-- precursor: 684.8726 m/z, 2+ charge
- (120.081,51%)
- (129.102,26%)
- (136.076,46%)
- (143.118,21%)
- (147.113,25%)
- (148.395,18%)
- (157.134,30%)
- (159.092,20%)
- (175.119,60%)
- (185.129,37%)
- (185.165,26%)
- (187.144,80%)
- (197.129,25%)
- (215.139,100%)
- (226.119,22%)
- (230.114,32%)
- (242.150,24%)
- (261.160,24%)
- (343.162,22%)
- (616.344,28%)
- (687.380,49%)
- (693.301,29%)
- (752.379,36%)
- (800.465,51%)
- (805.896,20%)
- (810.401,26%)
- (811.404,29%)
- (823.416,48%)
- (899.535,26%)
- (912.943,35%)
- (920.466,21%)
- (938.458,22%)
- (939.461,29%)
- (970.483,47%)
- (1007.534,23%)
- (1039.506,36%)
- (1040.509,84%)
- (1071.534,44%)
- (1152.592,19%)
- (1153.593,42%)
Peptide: ALITFAGM(ox)IPYR
Estimated probability: 99%
Modified residues: oxidation on M8
Precursor error: +2.6 ppm
Explained intensity: 29%
Backbone bonds with an ion: 6 of 11
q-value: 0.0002
Residues the ladder does not order: A1-L2, G7-Y11
Fragment assignments: 175.119 y1; 120.081 Imm-F; 823.416 y7; 970.483 y8; 136.076 Imm-Y; 1071.534 y9; 185.129 b2; 752.379 y6; 157.134 a2; 1007.534 y9-CH4SO
Probably co-isolated: LTDQVMQNPQVLAALQER (3+), giving 215.139 b2; 616.344 y5; 687.380 y6; 800.465 y7; 899.535 y8

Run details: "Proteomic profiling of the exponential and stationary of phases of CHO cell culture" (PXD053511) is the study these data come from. Sample organism: Cricetulus griseus. Sample conditions: strain: CHO-K1GS (non-antibody producing); material: cell pellet; medium: CD FortiCHO with 4 mM L-glutamine; treatment: cycloheximide before harvest; dose: 100 µg/ml for 5 min; time: 96 h (exponential phase). Peptides were generated by digestion with trypsin. MS/MS on Orbitrap Eclipse, fragmentation by HCD.